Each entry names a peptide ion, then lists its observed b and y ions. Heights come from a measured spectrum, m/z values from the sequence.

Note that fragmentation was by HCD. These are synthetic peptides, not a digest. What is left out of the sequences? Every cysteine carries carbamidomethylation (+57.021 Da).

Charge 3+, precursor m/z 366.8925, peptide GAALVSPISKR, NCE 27
129.066,41 (b2)
175.119,10 (y1)
200.103,25 (b3)
252.169,1 (y4++)
300.695,100 (y5++)
303.214,1 (y2)
313.187,3 (b4)
344.211,66 (y6++)
390.246,27 (y3)
393.745,29 (y7++)
450.287,13 (y8++)
485.806,12 (y9++)
503.330,15 (y4)
600.383,76 (y5)
687.415,74 (y6)
786.483,28 (y7)

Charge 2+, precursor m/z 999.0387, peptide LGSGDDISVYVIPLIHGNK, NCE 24
147.113,7 (y1)
261.156,10 (y2)
318.177,10 (y3)
455.236,14 (y4)
545.220,21 (b6)
658.304,14 (b7)
778.457,100 (y7)
844.405,17 (b9)
870.470,10 (y16++)
891.541,48 (y8)
913.986,10 (y17++)
942.497,7 (y18++)
990.609,19 (y9)
1007.468,40 (b10)
1106.536,24 (b11)
1153.673,69 (y10)
1219.620,24 (b12)
1252.741,17 (y11)
1339.773,45 (y12)
1452.857,10 (y13)

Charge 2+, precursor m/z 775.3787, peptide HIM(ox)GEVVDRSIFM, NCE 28
251.150,100 (b2)
584.250,10 (b5)
627.319,30 (b11++)
653.344,10 (y5)
700.853,40 (b12++)
867.439,10 (y7)
966.508,10 (y8)
1152.572,20 (y10)
1299.607,70 (y11)
1412.691,10 (y12)

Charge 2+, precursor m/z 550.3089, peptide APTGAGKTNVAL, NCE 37
132.102,51 (y1)
169.097,100 (b2)
203.139,53 (y2)
270.145,27 (b3)
302.207,3 (y3)
327.166,33 (b4)
342.687,4 (b8++)
398.203,16 (b5)
449.243,27 (b10++)
455.225,10 (b6)
484.762,3 (b11++)
514.790,17 (y11++)
583.320,21 (b7)
645.393,6 (y6)
684.367,16 (b8)
702.414,30 (y7)
773.452,13 (y8)
798.410,32 (b9)
830.473,41 (y9)
897.479,22 (b10)
931.521,44 (y10)
968.516,5 (b11)
1028.573,2 (y11)

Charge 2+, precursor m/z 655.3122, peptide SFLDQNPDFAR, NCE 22
175.119,6 (y1)
235.108,72 (b2)
246.156,11 (y2)
348.192,25 (b3)
393.224,9 (y3)
424.206,7 (y7++)
463.219,19 (b4)
481.720,3 (y8++)
508.251,4 (y4)
538.262,62 (y9++)
591.277,12 (b5)
605.304,100 (y5)
611.796,7 (y10++)
705.320,22 (b6)
719.347,50 (y6)
847.406,29 (y7)
917.400,1 (b8)
962.433,61 (y8)
1064.468,2 (b9)
1075.517,32 (y9)
1135.505,2 (b10)

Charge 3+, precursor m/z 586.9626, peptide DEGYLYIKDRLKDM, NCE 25
150.058,2 (y1)
245.077,32 (b2)
265.085,2 (y2)
302.098,11 (b3)
453.247,1 (y7++)
465.162,4 (b4)
506.264,1 (y4)
509.789,3 (y8++)
578.246,1 (b5)
591.321,16 (y9++)
647.863,24 (y10++)
662.365,1 (y5)
729.395,11 (y11++)
747.901,3 (b12++)
757.905,100 (y12++)
777.392,1 (y6)
805.415,2 (b13++)
822.427,2 (y13++)
905.487,2 (y7)

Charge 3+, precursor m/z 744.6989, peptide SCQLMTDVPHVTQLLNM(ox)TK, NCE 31
147.113,9 (y1)
248.070,62 (b2)
248.160,6 (y2)
376.129,47 (b3)
395.196,5 (y3)
489.213,20 (b4)
509.239,11 (y4)
600.824,13 (y10++)
622.323,11 (y5)
649.350,100 (y11++)
698.884,23 (y12++)
735.407,16 (y6)
756.398,13 (y13++)
806.922,42 (y14++)
863.466,18 (y7)
872.442,61 (y15++)
928.984,36 (y16++)
964.513,33 (y8)
993.013,17 (y17++)
1063.582,18 (y9)
1200.641,5 (y10)
1297.693,45 (y11)

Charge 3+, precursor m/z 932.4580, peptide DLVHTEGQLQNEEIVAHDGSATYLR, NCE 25
465.246,50 (b4)
510.249,25 (y9++)
545.767,25 (y10++)
566.293,25 (b5)
595.302,25 (y11++)
695.336,25 (b6)
747.347,50 (b13++)
767.405,50 (y7)
882.432,50 (y8)
1014.985,25 (b18++)
1019.490,75 (y9)
1051.019,50 (y19++)
1090.528,50 (y10)
1115.540,50 (y20++)
1166.064,100 (y21++)
1189.596,25 (y11)
1234.594,25 (y22++)
1235.601,25 (b11)

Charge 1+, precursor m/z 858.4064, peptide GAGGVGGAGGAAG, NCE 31
147.076,5 (y2)
186.087,12 (b3)
218.114,4 (y3)
243.109,42 (b4)
275.135,8 (y4)
332.156,19 (y5)
342.177,41 (b5)
399.199,30 (b6)
403.194,26 (y6)
456.220,20 (b7)
460.215,37 (y7)
517.237,100 (y8)
527.257,56 (b8)
584.279,42 (b9)
616.305,18 (y9)
641.300,27 (b10)
673.326,12 (y10)
712.337,80 (b11)
730.348,32 (y11)
783.374,47 (b12)

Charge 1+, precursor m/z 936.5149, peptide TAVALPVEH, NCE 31
156.077,22 (y1)
173.092,5 (b2)
272.160,17 (b3)
285.119,22 (y2)
343.198,29 (b4)
384.188,2 (y3)
456.282,9 (b5)
481.241,100 (y4)
553.334,3 (b6)
594.325,11 (y5)
665.362,6 (y6)
764.430,2 (y7)

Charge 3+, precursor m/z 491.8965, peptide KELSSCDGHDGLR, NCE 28
175.119,8 (y1)
258.145,6 (b2)
299.159,17 (y5++)
327.670,42 (y6++)
345.224,31 (y3)
371.229,8 (b3)
385.183,6 (y7++)
460.251,36 (y4)
465.198,11 (y8++)
507.719,8 (b9++)
508.714,36 (y9++)
545.293,3 (b5)
552.230,75 (y10++)
565.233,8 (b10++)
593.743,3 (b11++)
597.310,11 (y5)
608.772,100 (y11++)
654.332,19 (y6)
673.294,75 (y12++)
769.359,14 (y7)
820.351,14 (b7)
877.372,6 (b8)
929.389,8 (y8)
1016.421,11 (y9)
1103.453,11 (y10)

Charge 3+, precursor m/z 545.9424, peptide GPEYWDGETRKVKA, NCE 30
155.081,62 (b2)
218.150,17 (y2)
284.124,46 (b3)
317.218,3 (y3)
351.735,11 (y6++)
444.767,36 (y8++)
447.187,7 (b4)
502.280,35 (y9++)
595.320,93 (y10++)
676.852,100 (y11++)
702.462,5 (y6)
741.373,90 (y12++)
888.526,8 (y8)
1003.553,10 (y9)

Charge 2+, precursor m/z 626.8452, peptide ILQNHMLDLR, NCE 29
175.119,26 (y1)
227.175,5 (b2)
288.203,100 (y2)
355.234,5 (b3)
449.732,6 (y7++)
513.761,16 (y8++)
570.303,26 (y9++)
606.336,5 (b5)
647.354,16 (y5)
784.413,23 (y6)
898.456,18 (y7)
965.487,35 (b8)
1026.515,22 (y8)